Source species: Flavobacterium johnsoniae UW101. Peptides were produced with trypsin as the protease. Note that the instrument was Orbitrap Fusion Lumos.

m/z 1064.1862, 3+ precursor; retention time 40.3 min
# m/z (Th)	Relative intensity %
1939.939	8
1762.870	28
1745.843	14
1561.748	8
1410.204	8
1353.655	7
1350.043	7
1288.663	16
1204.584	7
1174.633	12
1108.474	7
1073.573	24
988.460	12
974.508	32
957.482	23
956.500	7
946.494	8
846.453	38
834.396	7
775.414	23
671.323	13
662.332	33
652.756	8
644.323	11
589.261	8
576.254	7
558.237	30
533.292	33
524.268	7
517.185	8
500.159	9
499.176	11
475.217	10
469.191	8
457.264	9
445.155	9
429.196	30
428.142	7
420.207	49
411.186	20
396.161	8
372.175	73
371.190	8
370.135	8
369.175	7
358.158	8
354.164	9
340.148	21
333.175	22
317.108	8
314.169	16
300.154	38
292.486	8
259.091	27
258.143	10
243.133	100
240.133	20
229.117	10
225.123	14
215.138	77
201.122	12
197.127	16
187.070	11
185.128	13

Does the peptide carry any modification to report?
None to report.

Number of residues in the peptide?
29 residues in total.

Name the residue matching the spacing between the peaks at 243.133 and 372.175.
The gap amounts to 129.042; the matching residue is glutamate (E) at residue mass 129.043.

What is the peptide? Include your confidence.
1. LEEIDAIADNSEKPTFENTVQALELSGEK | firm, 99%

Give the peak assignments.
333.175 y3; 420.207 y4; 533.292 y5; 662.332 y6; 775.414 y7; 846.453 y8; 974.508 y9; 1073.573 y10; 1174.633 y11; 1288.663 y12; 1762.870 y16; 1353.655 y25^2; 1410.204 y26^2; 243.133 b2; 372.175 b3; 671.323 b6; 258.143 y2-H2O; 644.323 y6-H2O; 956.500 y9-H2O; 957.482 y9-NH3; 1745.843 y16-NH3; 225.123 b2-H2O; 354.164 b3-H2O; 215.138 a2; 185.128 internal-AI; 187.070 internal-DA; 201.122 internal-TV; 229.117 internal-ID; 259.091 internal-EE; 300.154 internal-IDA; 314.169 internal-ALE; 317.108 internal-DNS; 340.148 internal-EID-H2O; 358.158 internal-EID; 371.190 internal-DAIA; 429.196 internal-EIDA; 475.217 internal-PTFE; 589.261 internal-PTFEN

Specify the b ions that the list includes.
b2, b3 and b6.

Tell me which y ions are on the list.
y3, y4, y5, y6, y7, y8, y9, y10, y11, y12, y16, y25 and y26.

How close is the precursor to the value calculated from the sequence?
Calculation gives m/z 1064.1928, hence an error of -6.2 ppm.